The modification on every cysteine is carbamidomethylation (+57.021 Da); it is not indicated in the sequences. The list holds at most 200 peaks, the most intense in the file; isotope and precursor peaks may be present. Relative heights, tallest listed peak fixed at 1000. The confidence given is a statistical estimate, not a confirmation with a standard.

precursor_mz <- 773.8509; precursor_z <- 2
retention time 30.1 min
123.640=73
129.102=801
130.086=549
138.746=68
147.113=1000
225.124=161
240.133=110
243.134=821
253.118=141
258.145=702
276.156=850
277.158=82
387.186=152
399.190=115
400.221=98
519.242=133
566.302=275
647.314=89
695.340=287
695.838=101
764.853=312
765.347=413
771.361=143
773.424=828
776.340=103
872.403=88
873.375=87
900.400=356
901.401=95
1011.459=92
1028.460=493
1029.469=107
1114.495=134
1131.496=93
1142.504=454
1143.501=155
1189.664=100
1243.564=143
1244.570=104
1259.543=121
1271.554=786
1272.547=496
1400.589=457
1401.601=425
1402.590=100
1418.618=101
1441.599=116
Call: (ac)-DLQTRDEQNEEK
Posterior probability: 0.90
Modifications: acetylation on the N-terminus; Elemental formula: C61H99N19O28; Calculated monoisotopic mass: 1545.6907 Da; Neutral mass: 1545.687 Da
Peak annotations:
  147.113 y1+
  276.156 y2+
  519.242 y4+
  776.340 y6+
  695.340 y11++
  399.190 b3+
  771.361 b6+
  900.400 b7+
  1028.460 b8+
  1142.504 b9+
  1271.554 b10+
  1400.589 b11+
  129.102 y1-H2O+
  130.086 y1-NH3+
  258.145 y2-H2O+
  387.186 y3-H2O+
  1131.496 y9-NH3+
  1259.543 y10-NH3+
  253.118 b2-H2O+
  243.134 a2+
  764.853 precursor-H2O++
  765.347 precursor-NH3++
  277.158 y2+ 13C
  695.838 y11++ 13C
  901.401 b7+ 13C
  1029.469 b8+ 13C
  1143.501 b9+ 13C
  1272.547 b10+ 13C
  1401.601 b11+ 13C

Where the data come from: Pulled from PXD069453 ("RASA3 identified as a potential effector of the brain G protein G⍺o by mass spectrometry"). The sample material stems from Mus musculus. Recorded for this sample: material: whole brain lysate immunoprecipitate; treatment: control IgG IP; extract: gel plug in-gel tryptic digest. Proteins were proteolysed with trypsin. MS used: Q Exactive Plus.